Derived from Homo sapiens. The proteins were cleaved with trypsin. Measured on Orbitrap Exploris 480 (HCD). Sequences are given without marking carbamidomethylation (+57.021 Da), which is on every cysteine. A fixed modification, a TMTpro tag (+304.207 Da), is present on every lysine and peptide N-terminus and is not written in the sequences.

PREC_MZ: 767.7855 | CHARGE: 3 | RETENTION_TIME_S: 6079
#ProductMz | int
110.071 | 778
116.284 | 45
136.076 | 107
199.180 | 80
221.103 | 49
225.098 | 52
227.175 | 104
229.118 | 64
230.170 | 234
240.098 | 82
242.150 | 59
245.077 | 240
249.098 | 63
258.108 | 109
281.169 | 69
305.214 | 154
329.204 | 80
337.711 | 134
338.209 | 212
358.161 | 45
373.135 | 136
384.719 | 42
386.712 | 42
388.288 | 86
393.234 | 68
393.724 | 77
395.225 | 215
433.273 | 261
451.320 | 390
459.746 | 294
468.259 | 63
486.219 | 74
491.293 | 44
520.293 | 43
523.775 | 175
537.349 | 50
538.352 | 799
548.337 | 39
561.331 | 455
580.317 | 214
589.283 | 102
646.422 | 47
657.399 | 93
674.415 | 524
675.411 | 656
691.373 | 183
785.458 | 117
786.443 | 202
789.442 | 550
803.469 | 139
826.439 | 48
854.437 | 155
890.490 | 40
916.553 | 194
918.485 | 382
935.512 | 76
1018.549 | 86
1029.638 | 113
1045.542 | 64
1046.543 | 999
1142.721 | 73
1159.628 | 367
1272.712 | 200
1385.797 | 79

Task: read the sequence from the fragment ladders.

The precursor, m/z 767.7855 with charge state 3+, has neutral mass 2300.335 Da.

The y series goes from the C-terminus, and its starting value is water plus a proton (19.018):
y1 451.320: +432.302 = K(+304.21)
y2 538.352: +87.032 = S
y3 675.411: +137.059 = H
y4 803.469: +128.058 = Q
y5 916.553: +113.084 = L/I
y6 1029.638: +113.085 = L/I
y7 1142.721: +113.083 = L/I
The whole peptide (MH+) lies 1158.62 above the last y ion, matching residues not identified by this step

The b-ion series, read from the N-terminus, with a start of 1.007 (one proton):
b1 433.273: +432.266 = Q with the terminal +304.21
b2 561.331: +128.058 = Q
b3 674.415: +113.084 = L/I
b4 789.442: +115.027 = D
b5 918.485: +129.043 = E
b6 1046.543: +128.058 = Q
b7 1159.628: +113.085 = L/I
b8 1272.712: +113.084 = L/I
b9 1385.797: +113.085 = L/I

Match: QQLDEQILLLQHSK, calculated mass 2300.335 Da. The mass differences alone cannot distinguish L from I.

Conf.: 99%
Assigned peaks: 451.320 -> y1; 538.352 -> y2; 675.411 -> y3; 338.209 -> y3(2+); 803.469 -> y4; 916.553 -> y5; 1029.638 -> y6; 1142.721 -> y7; 433.273 -> b1; 561.331 -> b2; 674.415 -> b3; 789.442 -> b4; 918.485 -> b5; 1046.543 -> b6; 1159.628 -> b7; 1272.712 -> b8; 1385.797 -> b9; 657.399 -> y3-H2O; 329.204 -> y3-H2O(2+); 785.458 -> y4-H2O; 786.443 -> y4-NH3; 393.234 -> y4-H2O(2+); 393.724 -> y4-NH3(2+); 646.422 -> a3; 890.490 -> a5; 1018.549 -> a6; 199.180 -> int. IL-CO; 225.098 -> int. HS; 227.175 -> int. IL; 229.118 -> int. LD; 240.098 -> int. EQ-H2O; 242.150 -> int. QL; 245.077 -> int. DE; 258.108 -> int. EQ; 358.161 -> int. LDE; 373.135 -> int. DEQ; 486.219 -> int. QLDE; 110.071 -> imm(H); 305.214 -> whole tag